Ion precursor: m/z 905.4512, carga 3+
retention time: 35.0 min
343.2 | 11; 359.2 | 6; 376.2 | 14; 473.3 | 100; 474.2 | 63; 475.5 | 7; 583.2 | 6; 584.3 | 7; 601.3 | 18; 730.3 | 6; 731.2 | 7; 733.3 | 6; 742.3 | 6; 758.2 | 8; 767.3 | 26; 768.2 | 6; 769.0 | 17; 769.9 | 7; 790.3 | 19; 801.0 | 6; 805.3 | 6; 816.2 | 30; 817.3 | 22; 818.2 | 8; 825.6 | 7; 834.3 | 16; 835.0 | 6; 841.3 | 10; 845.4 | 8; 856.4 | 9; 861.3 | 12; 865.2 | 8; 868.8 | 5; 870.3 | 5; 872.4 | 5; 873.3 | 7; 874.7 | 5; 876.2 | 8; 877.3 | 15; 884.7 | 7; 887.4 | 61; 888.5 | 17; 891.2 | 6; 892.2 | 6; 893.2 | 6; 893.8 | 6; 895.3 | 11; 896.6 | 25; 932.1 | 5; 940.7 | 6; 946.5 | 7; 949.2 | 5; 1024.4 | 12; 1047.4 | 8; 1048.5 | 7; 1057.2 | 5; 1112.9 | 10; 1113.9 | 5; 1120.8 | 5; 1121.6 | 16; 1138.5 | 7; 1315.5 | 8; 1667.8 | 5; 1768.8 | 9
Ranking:
- [TMT6plex]-IMPPVQENDNGNETESEQPK[TMT6plex] [0.99]
Mods: a TMT 6/10/11-plex tag on the N-terminus and a TMT 6/10/11-plex tag on K20
Chemical formula: C108[13C]8H186N28[15N]2O42S
Theoretical neutral mass: 2713.3271 Da
Precursor error: +1.7 ppm
Backbone bonds with an ion: 12 of 19
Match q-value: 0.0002
Source protein: Adenomatous polyposis coli protein (APC, P25054)
Taxon: Homo sapiens
Peak annotations:
343.2	b1
359.2	y1-NH3
376.2	y1
473.3	y2
583.2	y3-H2O
584.3	y3-NH3
601.3	y3
730.3	y4
731.2	y11++
767.3	b5
768.2	b5 M+1
825.6	b13-H2O++
834.3	b13++
876.2	b14-H2O++ or b14-NH3++
877.3	b6-H2O
895.3	b6
946.5	y6
1024.4	b7
1047.4	y7
1138.5	b8
1667.8	b13
1768.8	b14

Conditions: The analysed material came from Homo sapiens. Sample conditions: material: cells (streptavidin-enriched proximity-labeled proteins); genotype: doxycycline-inducible AT1R-APEX overexpression; extract: biotin-streptavidin enrichment; method: TMT multiplexed labeling, Orbitrap. The enzyme used for digestion was trypsin. Fragment ions were generated by CID. Fragments were measured at unit resolution, so match them within 0.5 m/z.